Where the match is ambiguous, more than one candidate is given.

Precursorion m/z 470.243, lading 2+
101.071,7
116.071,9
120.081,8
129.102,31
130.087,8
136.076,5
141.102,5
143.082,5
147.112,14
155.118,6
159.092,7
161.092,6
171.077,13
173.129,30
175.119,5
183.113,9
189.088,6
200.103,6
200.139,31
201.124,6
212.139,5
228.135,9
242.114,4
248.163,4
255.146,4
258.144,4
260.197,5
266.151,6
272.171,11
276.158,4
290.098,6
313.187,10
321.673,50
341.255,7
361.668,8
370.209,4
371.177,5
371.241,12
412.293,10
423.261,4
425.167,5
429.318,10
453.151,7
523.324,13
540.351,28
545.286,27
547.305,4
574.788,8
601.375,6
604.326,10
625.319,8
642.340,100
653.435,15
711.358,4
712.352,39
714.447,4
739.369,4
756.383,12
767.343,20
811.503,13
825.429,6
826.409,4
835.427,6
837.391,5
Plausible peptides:
1. NLSSDYIK 99%
Modifications: none
Formula: C41H66N10O15
Matched intensity: 22%
Bonds covered: 6 of 7
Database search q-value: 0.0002
From protein: Glycerol-3-phosphate dehydrogenase (Celly_1103, F0RFI4)
Location: 170-177
Observed mass: 938.471 Da
Order taken from the database: S4-D5
Labelled peaks: y1 147.112 | y2 260.197 | y3 423.261 | y5 625.319 | y6 712.352 | y7 825.429 | b2 228.135 | y1-H2O 129.102 | y1-NH3 130.087 | a2 200.139 | immonium Y 136.076

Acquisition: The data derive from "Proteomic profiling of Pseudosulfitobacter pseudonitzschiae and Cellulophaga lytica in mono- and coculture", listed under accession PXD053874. Organisms in this study: Cellulophaga lytica and Pseudosulfitobacter pseudonitzschiae. The sample: material: cells from agar colonies; medium: RMAR agar (1.2% agar). Proteins were cut into peptides with trypsin. These are HCD spectra acquired on Orbitrap Exploris 480.